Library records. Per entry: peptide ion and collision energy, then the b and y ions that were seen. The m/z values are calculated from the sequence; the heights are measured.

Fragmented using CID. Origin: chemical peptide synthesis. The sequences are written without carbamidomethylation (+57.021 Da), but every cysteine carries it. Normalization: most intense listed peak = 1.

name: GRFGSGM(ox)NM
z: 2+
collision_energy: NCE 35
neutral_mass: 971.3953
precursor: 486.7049
peakList:
- mz: 150.0583
  I: 0.10
  assignment: "y1"
- mz: 214.1299
  I: 0.15
  assignment: "b2"
- mz: 264.1013
  I: 0.28
  assignment: "y2"
- mz: 355.1580
  I: 0.10
  assignment: "b7(2+)"
- mz: 361.1983
  I: 0.08
  assignment: "b3"
- mz: 411.1367
  I: 0.05
  assignment: "y3"
- mz: 412.1794
  I: 1.00
  assignment: "b8(2+)"
- mz: 418.2197
  I: 0.13
  assignment: "b4"
- mz: 458.1942
  I: 0.28
  assignment: "y8(2+)"
- mz: 468.1581
  I: 0.36
  assignment: "y4"
- mz: 505.2518
  I: 0.18
  assignment: "b5"
- mz: 555.1901
  I: 0.15
  assignment: "y5"
- mz: 562.2732
  I: 0.08
  assignment: "b6"
- mz: 612.2116
  I: 0.05
  assignment: "y6"
- mz: 709.3086
  I: 0.59
  assignment: "b7"
- mz: 759.2800
  I: 0.23
  assignment: "y7"
- mz: 823.3516
  I: 0.31
  assignment: "b8"

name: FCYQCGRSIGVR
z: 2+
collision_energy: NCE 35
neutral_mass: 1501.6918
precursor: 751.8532
peakList:
- mz: 274.1874
  I: 0.07
  assignment: "y2"
- mz: 308.1064
  I: 0.53
  assignment: "b2"
- mz: 331.2088
  I: 0.30
  assignment: "y3"
- mz: 344.2166
  I: 0.01
  assignment: "y6(2+)"
- mz: 372.7274
  I: 0.04
  assignment: "y7(2+)"
- mz: 444.2929
  I: 0.33
  assignment: "y4"
- mz: 452.7427
  I: 0.14
  assignment: "y8(2+)"
- mz: 471.1697
  I: 0.16
  assignment: "b3"
- mz: 486.6944
  I: 0.06
  assignment: "b7(2+)"
- mz: 516.7720
  I: 0.11
  assignment: "y9(2+)"
- mz: 530.2104
  I: 0.04
  assignment: "b8(2+)"
- mz: 531.3250
  I: 0.84
  assignment: "y5"
- mz: 586.7524
  I: 0.03
  assignment: "b9(2+)"
- mz: 598.3036
  I: 0.54
  assignment: "y10(2+)"
- mz: 599.2283
  I: 0.14
  assignment: "b4"
- mz: 615.2631
  I: 0.07
  assignment: "b10(2+)"
- mz: 664.7974
  I: 0.06
  assignment: "b11(2+)"
- mz: 678.3190
  I: 0.26
  assignment: "y11(2+)"
- mz: 687.4260
  I: 0.44
  assignment: "y6"
- mz: 744.4475
  I: 0.21
  assignment: "y7"
- mz: 759.2589
  I: 0.03
  assignment: "b5"
- mz: 816.2803
  I: 0.03
  assignment: "b6"
- mz: 904.4781
  I: 0.07
  assignment: "y8"
- mz: 972.3815
  I: 0.56
  assignment: "b7"
- mz: 1032.5367
  I: 0.07
  assignment: "y9"
- mz: 1059.4135
  I: 0.23
  assignment: "b8"
- mz: 1172.4976
  I: 0.40
  assignment: "b9"
- mz: 1195.6001
  I: 0.03
  assignment: "y10"
- mz: 1229.5190
  I: 0.23
  assignment: "b10"
- mz: 1328.5874
  I: 1.00
  assignment: "b11"

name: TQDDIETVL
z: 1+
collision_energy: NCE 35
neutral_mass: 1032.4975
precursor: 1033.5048
peakList:
- mz: 460.1674
  I: 0.04
  assignment: "b4"
- mz: 573.2515
  I: 0.05
  assignment: "b5"
- mz: 574.3447
  I: 0.04
  assignment: "y5"
- mz: 702.2941
  I: 0.16
  assignment: "b6"
- mz: 803.3417
  I: 0.12
  assignment: "b7"
- mz: 902.4102
  I: 1.00
  assignment: "b8"

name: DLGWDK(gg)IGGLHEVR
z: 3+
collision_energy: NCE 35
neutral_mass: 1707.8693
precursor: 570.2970
peakList:
- mz: 175.1190
  I: 0.01
  assignment: "y1"
- mz: 202.1186
  I: 0.01
  assignment: "y3(2+)"
- mz: 229.1183
  I: 0.08
  assignment: "b2"
- mz: 270.6481
  I: 0.02
  assignment: "y4(2+)"
- mz: 274.1874
  I: 0.06
  assignment: "y2"
- mz: 286.1397
  I: 0.03
  assignment: "b3"
- mz: 355.7008
  I: 0.03
  assignment: "y6(2+)"
- mz: 384.2116
  I: 0.09
  assignment: "y7(2+)"
- mz: 403.2299
  I: 0.03
  assignment: "y3"
- mz: 440.7536
  I: 0.07
  assignment: "y8(2+)"
- mz: 472.2191
  I: 0.04
  assignment: "b4"
- mz: 540.2889
  I: 0.05
  assignment: "y4"
- mz: 561.8226
  I: 0.11
  assignment: "y9(2+)"
- mz: 587.2460
  I: 0.01
  assignment: "b5"
- mz: 619.3360
  I: 0.37
  assignment: "y10(2+)"
- mz: 653.3729
  I: 0.02
  assignment: "y5"
- mz: 653.8306
  I: 0.01
  assignment: "b11(2+)"
- mz: 710.3944
  I: 0.02
  assignment: "y6"
- mz: 712.3757
  I: 0.24
  assignment: "y11(2+)"
- mz: 718.3519
  I: 0.06
  assignment: "b12(2+)"
- mz: 740.8864
  I: 1.00
  assignment: "y12(2+)"
- mz: 767.4158
  I: 0.06
  assignment: "y7"
- mz: 797.4285
  I: 0.03
  assignment: "y13(2+)"
- mz: 829.3839
  I: 0.02
  assignment: "b6"
- mz: 880.4999
  I: 0.02
  assignment: "y8"
- mz: 942.4680
  I: 0.02
  assignment: "b7"

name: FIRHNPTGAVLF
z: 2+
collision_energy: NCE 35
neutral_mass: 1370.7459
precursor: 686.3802
peakList:
- mz: 279.1703
  I: 0.03
  assignment: "y2"
- mz: 417.2609
  I: 0.03
  assignment: "b3"
- mz: 433.7352
  I: 0.02
  assignment: "b7(2+)"
- mz: 462.2459
  I: 0.06
  assignment: "b8(2+)"
- mz: 497.7645
  I: 0.56
  assignment: "b9(2+)"
- mz: 547.2987
  I: 1.00
  assignment: "b10(2+)"
- mz: 554.3198
  I: 0.08
  assignment: "b4"
- mz: 556.3040
  I: 0.02
  assignment: "y10(2+)"
- mz: 603.8408
  I: 0.83
  assignment: "b11(2+)"
- mz: 607.3450
  I: 0.02
  assignment: "y6"
- mz: 612.8460
  I: 0.08
  assignment: "y11(2+)"
- mz: 668.3627
  I: 0.41
  assignment: "b5"
- mz: 704.3978
  I: 0.06
  assignment: "y7"
- mz: 765.4155
  I: 0.02
  assignment: "b6"
- mz: 818.4407
  I: 0.02
  assignment: "y8"
- mz: 866.4631
  I: 0.03
  assignment: "b7"
- mz: 923.4846
  I: 0.02
  assignment: "b8"
- mz: 955.4996
  I: 0.02
  assignment: "y9"
- mz: 994.5217
  I: 0.05
  assignment: "b9"
- mz: 1093.5901
  I: 0.08
  assignment: "b10"

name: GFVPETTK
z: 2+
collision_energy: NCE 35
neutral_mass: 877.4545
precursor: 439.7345
peakList:
- mz: 205.0972
  I: 0.21
  assignment: "b2"
- mz: 288.1554
  I: 0.01
  assignment: "y5(2+)"
- mz: 304.1656
  I: 0.45
  assignment: "b3"
- mz: 337.6896
  I: 0.13
  assignment: "y6(2+)"
- mz: 575.3035
  I: 1.00
  assignment: "y5"
- mz: 674.3719
  I: 0.25
  assignment: "y6"

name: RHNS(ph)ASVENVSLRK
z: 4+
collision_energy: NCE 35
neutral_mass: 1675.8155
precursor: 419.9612
peakList:
- mz: 139.4375
  I: 0.04
  assignment: "y3(3+)"
- mz: 147.1128
  I: 0.10
  assignment: "y1"
- mz: 201.4710
  I: 0.03
  assignment: "y5(3+)"
- mz: 204.6087
  I: 0.14
  assignment: "b3(2+)"
- mz: 216.0867
  I: 0.01
  assignment: "b5(3+)"
- mz: 239.4853
  I: 0.50
  assignment: "y6(3+)"
- mz: 245.0974
  I: 0.02
  assignment: "b6(3+)"
- mz: 252.1686
  I: 0.19
  assignment: "y4(2+)"
- mz: 278.1202
  I: 0.03
  assignment: "b7(3+)"
- mz: 282.4995
  I: 0.03
  assignment: "y7(3+)"
- mz: 288.1079
  I: 0.26
  assignment: "b4(2+)"
- mz: 294.1673
  I: 0.20
  assignment: "b2"
- mz: 301.7029
  I: 0.11
  assignment: "y5(2+)"
- mz: 303.2139
  I: 0.04
  assignment: "y2"
- mz: 315.5223
  I: 0.04
  assignment: "y8(3+)"
- mz: 321.1344
  I: 0.03
  assignment: "b8(3+)"
- mz: 323.6265
  I: 0.02
  assignment: "b5(2+)"
- mz: 344.5330
  I: 0.08
  assignment: "y9(3+)"
- mz: 358.7243
  I: 0.40
  assignment: "y6(2+)"
- mz: 367.1425
  I: 0.15
  assignment: "b6(2+)"
- mz: 368.2120
  I: 0.05
  assignment: "y10(3+)"
- mz: 408.2102
  I: 0.47
  assignment: "b3"
- mz: 416.2980
  I: 0.01
  assignment: "y3"
- mz: 423.2456
  I: 0.05
  assignment: "y7(2+)"
- mz: 423.8781
  I: 0.03
  assignment: "y11(3+)"
- mz: 458.8769
  I: 0.02
  assignment: "b12(3+)"
- mz: 461.8925
  I: 0.16
  assignment: "y12(3+)"
- mz: 472.7798
  I: 0.32
  assignment: "y8(2+)"
- mz: 481.1980
  I: 0.36
  assignment: "b8(2+)"
- mz: 503.3300
  I: 1.00
  assignment: "y4"
- mz: 507.5787
  I: 0.09
  assignment: "y13(3+)"
- mz: 510.9106
  I: 0.07
  assignment: "b13(3+)"
- mz: 516.2958
  I: 0.78
  assignment: "y9(2+)"
- mz: 538.2195
  I: 0.61
  assignment: "b9(2+)"
- mz: 551.8144
  I: 0.42
  assignment: "y10(2+)"
- mz: 575.2086
  I: 0.03
  assignment: "b4"
- mz: 587.7537
  I: 0.12
  assignment: "b10(2+)"
- mz: 602.3984
  I: 0.13
  assignment: "y5"
- mz: 635.3135
  I: 0.03
  assignment: "y11(2+)"
- mz: 646.2457
  I: 0.02
  assignment: "b5"
- mz: 692.3350
  I: 0.05
  assignment: "y12(2+)"
- mz: 716.4413
  I: 0.05
  assignment: "y6"
- mz: 733.2777
  I: 0.03
  assignment: "b6"
- mz: 832.3461
  I: 0.03
  assignment: "b7"

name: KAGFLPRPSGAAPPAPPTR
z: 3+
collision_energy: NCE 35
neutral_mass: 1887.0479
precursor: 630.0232
peakList:
- mz: 235.6397
  I: 0.01
  assignment: "y4(2+)"
- mz: 319.6847
  I: 0.02
  assignment: "y6(2+)"
- mz: 368.2110
  I: 0.22
  assignment: "y7(2+)"
- mz: 373.2194
  I: 0.01
  assignment: "y3"
- mz: 385.7372
  I: 0.02
  assignment: "b7(2+)"
- mz: 404.2292
  I: 0.02
  assignment: "b4"
- mz: 470.2722
  I: 0.07
  assignment: "y4"
- mz: 506.2903
  I: 0.01
  assignment: "b10(2+)"
- mz: 517.3133
  I: 0.05
  assignment: "b5"
- mz: 541.3093
  I: 0.06
  assignment: "y5"
- mz: 559.8013
  I: 0.03
  assignment: "y12(2+)"
- mz: 577.3275
  I: 0.15
  assignment: "b12(2+)"
- mz: 614.3661
  I: 0.07
  assignment: "b6"
- mz: 637.8518
  I: 0.02
  assignment: "y13(2+)"
- mz: 638.3621
  I: 0.14
  assignment: "y6"
- mz: 674.3802
  I: 0.01
  assignment: "b14(2+)"
- mz: 686.3782
  I: 0.30
  assignment: "y14(2+)"
- mz: 709.8988
  I: 0.05
  assignment: "b15(2+)"
- mz: 735.4148
  I: 0.13
  assignment: "y7"
- mz: 742.9202
  I: 0.19
  assignment: "y15(2+)"
- mz: 758.4252
  I: 0.02
  assignment: "b16(2+)"
- mz: 770.4672
  I: 0.02
  assignment: "b7"
- mz: 806.4519
  I: 0.03
  assignment: "y8"
- mz: 816.4545
  I: 0.09
  assignment: "y16(2+)"
- mz: 844.9652
  I: 0.66
  assignment: "y17(2+)"
- mz: 857.4754
  I: 0.04
  assignment: "b18(2+)"
- mz: 880.4838
  I: 1.00
  assignment: "y18(2+)"
- mz: 954.5519
  I: 0.02
  assignment: "b9"
- mz: 1118.5953
  I: 0.02
  assignment: "y12"
- mz: 1153.6477
  I: 0.09
  assignment: "b12"

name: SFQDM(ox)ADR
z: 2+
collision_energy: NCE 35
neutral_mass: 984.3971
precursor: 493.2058
peakList:
- mz: 175.1190
  I: 0.06
  assignment: "y1"
- mz: 235.1077
  I: 0.30
  assignment: "b2"
- mz: 254.6128
  I: 0.01
  assignment: "y4(2+)"
- mz: 290.1459
  I: 0.11
  assignment: "y2"
- mz: 361.1830
  I: 0.13
  assignment: "y3"
- mz: 363.1663
  I: 0.12
  assignment: "b3"
- mz: 376.1556
  I: 0.90
  assignment: "y6(2+)"
- mz: 449.6898
  I: 0.12
  assignment: "y7(2+)"
- mz: 478.1932
  I: 0.08
  assignment: "b4"
- mz: 508.2184
  I: 0.13
  assignment: "y4"
- mz: 623.2454
  I: 0.70
  assignment: "y5"
- mz: 625.2286
  I: 0.06
  assignment: "b5"
- mz: 696.2657
  I: 0.04
  assignment: "b6"
- mz: 751.3040
  I: 1.00
  assignment: "y6"
- mz: 811.2927
  I: 0.07
  assignment: "b7"

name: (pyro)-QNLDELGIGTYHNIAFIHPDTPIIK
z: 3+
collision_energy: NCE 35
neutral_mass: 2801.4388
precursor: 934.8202
peakList:
- mz: 339.1663
  I: 0.05
  assignment: "b3"
- mz: 392.2342
  I: 0.01
  assignment: "y7(2+)"
- mz: 454.1932
  I: 0.17
  assignment: "b4"
- mz: 460.7636
  I: 0.07
  assignment: "y8(2+)"
- mz: 470.3337
  I: 0.06
  assignment: "y4"
- mz: 571.3813
  I: 0.20
  assignment: "y5"
- mz: 583.2358
  I: 0.21
  assignment: "b5"
- mz: 590.8398
  I: 0.04
  assignment: "y10(2+)"
- mz: 626.3585
  I: 0.03
  assignment: "y11(2+)"
- mz: 682.9005
  I: 0.01
  assignment: "y12(2+)"
- mz: 686.4083
  I: 0.06
  assignment: "y6"
- mz: 696.3199
  I: 0.13
  assignment: "b6"
- mz: 719.8335
  I: 0.01
  assignment: "b13(2+)"
- mz: 739.9219
  I: 0.07
  assignment: "y13(2+)"
- mz: 753.3414
  I: 0.31
  assignment: "b7"
- mz: 776.3755
  I: 0.10
  assignment: "b14(2+)"
- mz: 783.4611
  I: 0.60
  assignment: "y7"
- mz: 808.4514
  I: 0.13
  assignment: "y14(2+)"
- mz: 811.8941
  I: 0.03
  assignment: "b15(2+)"
- mz: 866.4254
  I: 0.06
  assignment: "b8"
- mz: 885.4283
  I: 0.02
  assignment: "b16(2+)"
- mz: 889.9830
  I: 0.13
  assignment: "y15(2+)"
- mz: 920.5200
  I: 0.18
  assignment: "y8"
- mz: 923.4469
  I: 0.02
  assignment: "b9"
- mz: 941.9703
  I: 0.02
  assignment: "b17(2+)"
- mz: 969.0176
  I: 1.00
  assignment: "y17(2+)"
- mz: 1010.4998
  I: 0.24
  assignment: "b18(2+)"
- mz: 1025.5597
  I: 0.22
  assignment: "y18(2+)"
- mz: 1033.6040
  I: 0.08
  assignment: "y9"
- mz: 1054.0704
  I: 0.94
  assignment: "y19(2+)"
- mz: 1110.6124
  I: 0.30
  assignment: "y20(2+)"
- mz: 1116.5397
  I: 0.19
  assignment: "b20(2+)"
- mz: 1167.0635
  I: 0.05
  assignment: "b21(2+)"
- mz: 1175.1337
  I: 0.04
  assignment: "y21(2+)"
- mz: 1180.6725
  I: 0.09
  assignment: "y10"
- mz: 1187.5579
  I: 0.06
  assignment: "b11"
- mz: 1215.5898
  I: 0.01
  assignment: "b22(2+)"
- mz: 1232.6472
  I: 0.04
  assignment: "y22(2+)"
- mz: 1251.7096
  I: 0.10
  assignment: "y11"
- mz: 1272.1318
  I: 0.18
  assignment: "b23(2+)"
- mz: 1324.6168
  I: 0.06
  assignment: "b12"
- mz: 1328.6740
  I: 0.19
  assignment: "b24(2+)"
- mz: 1364.7937
  I: 0.02
  assignment: "y12"
- mz: 1438.6598
  I: 0.03
  assignment: "b13"
- mz: 1478.8365
  I: 0.03
  assignment: "y13"
- mz: 1551.7438
  I: 0.03
  assignment: "b14"
- mz: 1622.7809
  I: 0.04
  assignment: "b15"
- mz: 1769.8494
  I: 0.03
  assignment: "b16"
- mz: 1882.9333
  I: 0.05
  assignment: "b17"

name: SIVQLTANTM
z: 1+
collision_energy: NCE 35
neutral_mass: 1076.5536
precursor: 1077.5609
peakList:
- mz: 428.2504
  I: 0.02
  assignment: "b4"
- mz: 537.2337
  I: 0.05
  assignment: "y5"
- mz: 541.3344
  I: 0.10
  assignment: "b5"
- mz: 642.3821
  I: 0.14
  assignment: "b6"
- mz: 650.3178
  I: 0.08
  assignment: "y6"
- mz: 713.4192
  I: 0.28
  assignment: "b7"
- mz: 778.3763
  I: 0.14
  assignment: "y7"
- mz: 827.4622
  I: 0.29
  assignment: "b8"
- mz: 877.4448
  I: 0.09
  assignment: "y8"
- mz: 928.5098
  I: 1.00
  assignment: "b9"